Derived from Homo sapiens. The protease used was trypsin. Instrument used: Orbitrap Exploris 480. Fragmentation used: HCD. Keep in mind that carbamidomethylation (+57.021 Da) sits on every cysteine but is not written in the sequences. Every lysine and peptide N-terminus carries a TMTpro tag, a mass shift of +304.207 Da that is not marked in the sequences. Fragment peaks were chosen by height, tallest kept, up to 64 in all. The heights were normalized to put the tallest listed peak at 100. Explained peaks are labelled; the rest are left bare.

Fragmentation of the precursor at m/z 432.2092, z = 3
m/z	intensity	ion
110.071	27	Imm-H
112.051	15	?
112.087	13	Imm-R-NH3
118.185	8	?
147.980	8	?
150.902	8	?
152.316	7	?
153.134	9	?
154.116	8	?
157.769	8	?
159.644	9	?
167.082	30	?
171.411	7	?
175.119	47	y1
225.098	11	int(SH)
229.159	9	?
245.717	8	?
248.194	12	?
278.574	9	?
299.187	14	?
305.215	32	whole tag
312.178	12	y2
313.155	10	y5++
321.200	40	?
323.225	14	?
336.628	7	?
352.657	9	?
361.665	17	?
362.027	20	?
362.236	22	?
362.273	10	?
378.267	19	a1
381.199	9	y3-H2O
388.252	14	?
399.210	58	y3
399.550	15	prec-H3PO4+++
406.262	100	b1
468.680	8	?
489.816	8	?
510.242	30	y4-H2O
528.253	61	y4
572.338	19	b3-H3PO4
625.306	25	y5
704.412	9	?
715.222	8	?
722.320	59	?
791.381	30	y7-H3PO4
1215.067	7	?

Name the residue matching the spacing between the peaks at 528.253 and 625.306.
Delta = 97.053; match: proline (P) (residue mass 97.053).

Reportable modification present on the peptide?
Yes, it is modified: phosphorylation on S3.

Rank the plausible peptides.
TPS(+79.97)PESHR
Estimated probability: 0.99